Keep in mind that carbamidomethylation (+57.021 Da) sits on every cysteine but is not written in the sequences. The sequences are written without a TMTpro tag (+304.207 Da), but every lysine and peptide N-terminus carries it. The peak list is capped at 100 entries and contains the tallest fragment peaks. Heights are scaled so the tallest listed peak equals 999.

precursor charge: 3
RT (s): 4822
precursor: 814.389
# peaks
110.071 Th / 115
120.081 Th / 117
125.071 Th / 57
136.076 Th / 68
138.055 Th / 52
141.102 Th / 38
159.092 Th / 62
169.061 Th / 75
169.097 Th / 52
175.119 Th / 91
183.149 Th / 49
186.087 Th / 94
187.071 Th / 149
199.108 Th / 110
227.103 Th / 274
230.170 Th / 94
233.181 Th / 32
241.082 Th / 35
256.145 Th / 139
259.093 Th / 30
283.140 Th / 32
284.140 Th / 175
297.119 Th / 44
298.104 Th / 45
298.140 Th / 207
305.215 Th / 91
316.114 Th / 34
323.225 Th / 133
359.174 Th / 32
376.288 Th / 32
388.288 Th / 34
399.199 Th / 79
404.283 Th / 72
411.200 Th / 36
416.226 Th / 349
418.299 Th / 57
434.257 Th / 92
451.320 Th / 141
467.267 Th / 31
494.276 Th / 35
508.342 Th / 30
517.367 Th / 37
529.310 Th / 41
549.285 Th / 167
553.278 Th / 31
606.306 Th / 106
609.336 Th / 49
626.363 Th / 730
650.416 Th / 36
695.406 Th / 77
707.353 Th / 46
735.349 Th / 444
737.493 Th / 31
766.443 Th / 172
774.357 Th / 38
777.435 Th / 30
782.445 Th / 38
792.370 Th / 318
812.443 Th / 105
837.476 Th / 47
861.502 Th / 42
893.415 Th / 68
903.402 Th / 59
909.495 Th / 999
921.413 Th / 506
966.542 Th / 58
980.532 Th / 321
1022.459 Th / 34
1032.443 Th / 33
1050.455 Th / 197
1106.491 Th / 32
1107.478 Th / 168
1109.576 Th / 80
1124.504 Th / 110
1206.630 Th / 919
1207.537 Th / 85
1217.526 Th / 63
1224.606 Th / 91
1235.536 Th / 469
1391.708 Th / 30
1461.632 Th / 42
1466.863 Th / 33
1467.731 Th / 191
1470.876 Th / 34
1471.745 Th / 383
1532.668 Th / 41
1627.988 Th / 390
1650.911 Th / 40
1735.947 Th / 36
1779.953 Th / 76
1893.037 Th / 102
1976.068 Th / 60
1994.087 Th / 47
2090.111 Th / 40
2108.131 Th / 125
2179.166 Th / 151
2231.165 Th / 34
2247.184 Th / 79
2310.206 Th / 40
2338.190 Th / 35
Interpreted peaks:
141.10 internal AP-CO
159.09 imm(W)
169.06 internal GE-H2O
169.10 internal AP
175.12 y1
186.09 internal GQ
187.07 internal GE
199.11 internal PE-CO
227.10 internal PE
241.08 internal EE-H2O
256.15 internal PW-CO
259.09 internal EE
283.14 internal GQP
284.14 internal PW
298.10 internal EGE-H2O
298.14 internal PEA
305.22 tag ion
316.11 internal EGE
399.20 y4-NH3
416.23 y4
434.26 b1
494.28 internal PWPL
529.31 y5
549.29 b2
606.31 b3
609.34 y6-NH3
626.36 y6
707.35 a4
735.35 b4
774.36 b5-H2O
792.37 b5
812.44 y7
893.42 a6
903.40 b6-H2O
909.50 y8
921.41 b6
980.53 y9
1022.46 a7
1032.44 b7-H2O
1050.46 b7
1107.48 b8
1109.58 y10
1206.63 y11
1207.54 a9
1217.53 b9-H2O
1235.54 b9
1391.71 y13
1461.63 b11
1532.67 b12
Putative peptide: EDGEGEEGQPEAPWPLPSGR [firm]
Cleavages seen: 17 of 19; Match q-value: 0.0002; Order not shown by the fragments: P17-G19

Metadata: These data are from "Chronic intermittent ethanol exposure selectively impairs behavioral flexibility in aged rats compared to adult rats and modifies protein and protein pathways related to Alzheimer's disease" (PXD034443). Sample organism: Rattus norvegicus. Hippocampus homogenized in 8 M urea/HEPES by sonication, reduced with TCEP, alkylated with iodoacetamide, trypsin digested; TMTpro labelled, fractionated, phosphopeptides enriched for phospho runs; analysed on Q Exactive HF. Sample conditions: material: hippocampus; time: young adult (8 weeks old at start); tmt mix: ethanol gavage and water gavage rats; fraction: 7. The proteins had been digested by trypsin. Acquisition instrument: Q Exactive HF.